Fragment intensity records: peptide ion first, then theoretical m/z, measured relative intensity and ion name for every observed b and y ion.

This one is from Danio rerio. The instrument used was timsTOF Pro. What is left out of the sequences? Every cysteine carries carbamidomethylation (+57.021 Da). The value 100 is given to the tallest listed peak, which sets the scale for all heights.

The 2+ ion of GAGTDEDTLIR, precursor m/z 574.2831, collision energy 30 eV
    288.203: 22 <y2>
    401.287: 36 <y3>
    402.162: 15 <b5>
    502.335: 43 <y4>
    617.362: 70 <y5>
    646.232: 20 <b7>
    746.404: 87 <y6>
    747.279: 21 <b8>
    860.363: 7 <b9>
    861.431: 100 <y7>
    962.479: 19 <y8>
    1019.500: 19 <y9>

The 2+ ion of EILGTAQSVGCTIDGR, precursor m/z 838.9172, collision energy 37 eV
    232.140: 9 <y2>
    243.134: 47 <b2>
    347.167: 49 <y3>
    356.218: 18 <b3>
    413.239: 20 <b4>
    460.251: 7 <y4>
    514.287: 30 <b5>
    561.299: 61 <y5>
    585.324: 29 <b6>
    713.383: 36 <b7>
    721.330: 77 <y6>
    778.351: 100 <y7>
    800.415: 42 <b8>
    877.420: 35 <y8>
    899.483: 26 <b9>
    964.452: 52 <y9>
    1092.510: 26 <y10>
    1163.547: 31 <y11>
    1217.583: 14 <b12>
    1264.595: 8 <y12>
    1321.616: 27 <y13>

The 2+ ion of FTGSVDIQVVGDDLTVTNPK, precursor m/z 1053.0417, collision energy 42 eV
    358.208: 100 <y3>
    393.177: 41 <b4>
    558.325: 28 <y5>
    607.272: 46 <b6>
    659.372: 24 <y6>
    720.356: 50 <b7>
    848.415: 26 <b8>
    947.483: 20 <b9>
    1002.510: 89 <y9>
    1059.532: 20 <y10>
    1158.600: 20 <y11>
    1385.727: 20 <y13>